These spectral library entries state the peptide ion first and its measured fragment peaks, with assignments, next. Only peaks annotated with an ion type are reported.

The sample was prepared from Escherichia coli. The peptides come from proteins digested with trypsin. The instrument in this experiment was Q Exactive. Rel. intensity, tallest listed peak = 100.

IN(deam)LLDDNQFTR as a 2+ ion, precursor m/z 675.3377
175.119 23 y1
199.180 6 int. LL-CO
201.123 51 a2
227.176 5 int. LL
229.118 100 b2
276.167 16 y2
314.206 46 a3
324.189 6 b3-H2O
342.202 24 b3
423.235 9 y3
551.290 6 y4
665.336 25 y5
780.366 33 y6
895.387 75 y7
1008.472 95 y8
1121.553 9 y9
1236.587 44 y10
Match confidence: 99%

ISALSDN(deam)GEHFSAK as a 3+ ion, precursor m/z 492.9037
102.055 15 immonium E
110.072 53 immonium H
120.081 12 immonium F
129.102 34 y1-H2O
130.086 20 y1-NH3
131.081 44 int. SA-CO
147.112 39 y1
157.133 97 int. AL-CO
159.076 55 int. SA
173.128 100 a2
175.071 12 int. SD-CO
183.113 55 b2-H2O
185.128 40 int. AL
201.123 71 b2
203.066 18 int. SD
218.150 8 y2
254.149 48 b3-H2O
272.160 32 b3
305.182 19 y3
452.249 17 y4
589.309 16 y5
775.373 22 y7
890.395 50 y8
1005.425 31 y9
1092.459 66 y10
1205.533 5 y11
Match confidence: 99%

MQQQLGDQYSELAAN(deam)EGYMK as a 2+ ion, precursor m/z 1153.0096
257.123 46 int. QQ
260.107 77 b2
278.154 15 y2
370.208 8 int. QQL
385.180 11 int. QQQ
388.164 32 b3
414.197 8 int. QLGD
498.239 36 y4
516.221 43 b4
627.283 62 y5
629.304 15 b5
742.305 100 y6
813.343 41 y7
884.368 47 y8
1213.531 13 y11
1214.527 14 y11 M+1
1376.592 13 y12
1487.657 11 y13-NH3
1504.639 10 y13
1676.708 34 y15
1790.780 11 b16-NH3
Match confidence: 99%

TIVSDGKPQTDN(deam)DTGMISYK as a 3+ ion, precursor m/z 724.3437
185.165 1 int. IV-CO
186.123 12 int. GK
187.144 100 a2
213.160 1 int. IV
215.139 34 b2
226.118 2 int. PQ
260.088 1 int. SDG
301.151 5 int. DGK
310.176 4 y2
314.206 2 b3
327.165 1 int. PQT
359.153 2 int. VSDG
388.183 3 int. SDGK
397.208 7 y3
442.194 1 int. PQTD
510.292 3 y4
672.246 2 int. PQTDN(deam)D
698.358 1 y6
799.400 5 y7
914.423 4 y8
929.424 2 y17++
978.953 1 y18++
1029.455 4 y9
1144.479 2 y10
1245.522 2 y11
1452.627 2 y13-H2O
1470.641 15 y13
Match confidence: 99%